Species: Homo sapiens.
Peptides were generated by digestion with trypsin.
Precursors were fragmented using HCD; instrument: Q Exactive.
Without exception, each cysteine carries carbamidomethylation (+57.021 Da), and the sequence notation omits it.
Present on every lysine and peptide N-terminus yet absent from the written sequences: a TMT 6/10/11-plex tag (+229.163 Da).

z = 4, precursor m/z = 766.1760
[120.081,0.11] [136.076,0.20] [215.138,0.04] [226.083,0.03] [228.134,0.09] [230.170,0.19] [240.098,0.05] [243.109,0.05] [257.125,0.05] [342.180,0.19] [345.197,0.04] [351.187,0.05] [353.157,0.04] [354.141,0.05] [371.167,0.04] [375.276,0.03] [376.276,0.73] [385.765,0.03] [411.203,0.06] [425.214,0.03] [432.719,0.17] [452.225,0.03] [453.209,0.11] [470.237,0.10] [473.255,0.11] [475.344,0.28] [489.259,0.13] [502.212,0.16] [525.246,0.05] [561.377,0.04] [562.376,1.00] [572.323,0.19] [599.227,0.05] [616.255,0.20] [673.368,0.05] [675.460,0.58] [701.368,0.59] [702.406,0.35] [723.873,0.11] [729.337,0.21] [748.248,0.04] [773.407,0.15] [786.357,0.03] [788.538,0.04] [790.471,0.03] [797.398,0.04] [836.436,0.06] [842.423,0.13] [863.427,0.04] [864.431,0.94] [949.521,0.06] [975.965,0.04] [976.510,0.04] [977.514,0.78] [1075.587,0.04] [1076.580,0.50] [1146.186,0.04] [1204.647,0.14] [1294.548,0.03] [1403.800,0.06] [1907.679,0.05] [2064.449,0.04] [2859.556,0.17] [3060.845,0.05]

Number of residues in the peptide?
Its length is 22 residues.

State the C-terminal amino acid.
Lysine (K)

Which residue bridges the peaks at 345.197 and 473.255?
Observed difference: 128.058. Matching residue: glutamine (Q). Residue mass: 128.059.

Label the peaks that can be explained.
376.276 [y1]; 475.344 [y2]; 562.376 [y3]; 675.460 [y4]; 788.538 [y5]; 1403.800 [y10]; 702.406 [y10++]; 345.197 [b1]; 473.255 [b2]; 572.323 [b3]; 701.368 [b4]; 864.431 [b5]; 977.514 [b6]; 1076.580 [b7]; 1204.647 [b8]; 673.368 [a4]; 836.436 [a5]; 949.521 [a6]; 228.134 [QV internal]; 243.109 [QN internal]; 257.125 [QQ internal]; 342.180 [QNV internal]; 371.167 [QQN internal]; 470.237 [VQQN internal]; 502.212 [PPFC internal]; 616.255 [PPFCN internal]; 729.337 [PPFCNL internal]; 120.081 [F immonium]; 136.076 [Y immonium]; 230.170 [whole tag]

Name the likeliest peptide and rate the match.
DQVEYLVQQNVIPPFCNLLSVK, 0.99

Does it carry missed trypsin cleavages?
None.

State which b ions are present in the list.
b1, b2, b3, b4, b5, b6, b7 and b8.